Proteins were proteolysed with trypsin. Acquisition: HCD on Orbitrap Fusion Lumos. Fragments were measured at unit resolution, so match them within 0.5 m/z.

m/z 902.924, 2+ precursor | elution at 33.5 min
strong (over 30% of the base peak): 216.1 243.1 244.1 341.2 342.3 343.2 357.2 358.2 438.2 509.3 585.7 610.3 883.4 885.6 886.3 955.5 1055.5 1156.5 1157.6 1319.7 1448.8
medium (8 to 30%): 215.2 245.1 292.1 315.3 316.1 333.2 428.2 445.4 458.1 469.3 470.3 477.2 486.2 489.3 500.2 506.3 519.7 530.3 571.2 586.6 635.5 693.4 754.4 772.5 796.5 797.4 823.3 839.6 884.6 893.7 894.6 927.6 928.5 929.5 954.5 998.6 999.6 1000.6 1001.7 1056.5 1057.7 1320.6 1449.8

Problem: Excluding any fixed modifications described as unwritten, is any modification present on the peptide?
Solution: No modification to report.

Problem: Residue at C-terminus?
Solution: Residue: lysine (K).

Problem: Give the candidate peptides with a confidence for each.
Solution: NELEYTTASWTAYQK, 99%

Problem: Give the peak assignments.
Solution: y3 438.2; y4 509.3; y5 610.3; y6 796.5; y7 883.4; y8 954.5; y9 1055.5; y10 1156.5; y11 1319.7; y12 1448.8; b2 244.1; b3 357.2; b4 486.2; y13-H2O++ 772.5; b4-NH3 469.3; a2 216.1; a4 458.1; y7 isotope 884.6; y9 isotope 1056.5; y11 isotope 1320.6; y12 isotope 1449.8

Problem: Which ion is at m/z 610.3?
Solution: The signal at m/z 610.3 is annotated y5: the last 5 residues (TAYQK), charge 1+.